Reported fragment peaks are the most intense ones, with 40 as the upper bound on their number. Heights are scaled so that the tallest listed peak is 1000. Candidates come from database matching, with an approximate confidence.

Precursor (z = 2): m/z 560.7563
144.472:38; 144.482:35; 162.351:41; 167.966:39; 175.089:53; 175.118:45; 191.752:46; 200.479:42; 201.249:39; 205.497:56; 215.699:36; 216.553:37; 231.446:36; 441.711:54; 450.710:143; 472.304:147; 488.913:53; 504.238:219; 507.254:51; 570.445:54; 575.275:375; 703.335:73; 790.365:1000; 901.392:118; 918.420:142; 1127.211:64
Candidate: AMQSQAEAER [almost certain]
Modified residues: none
Chemical formula: C43H73N15O18S
Calculated mass: 1119.4979 Da
Share of listed intensity explained: 71%
Bonds covered: 6 of 9
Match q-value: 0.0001
Species: Arabidopsis thaliana
Order not fixed by the main ion series: A1-M2, E7-E9
Annotated peaks:
a2: 175.089
y1: 175.118
y8-18(2+): 450.710
y4: 504.238
y5: 575.275
y6: 703.335
y7: 790.365
y8-17: 901.392
y8: 918.420

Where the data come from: The sample was obtained from Arabidopsis thaliana. The sample: strain: Col-0; extract: anti-YFP co-immunoprecipitate. For digestion, trypsin was used. Acquisition was done on Q Exactive. Multiply charged fragments may be listed at their singly charged m/z, since the data were charge-deconvoluted.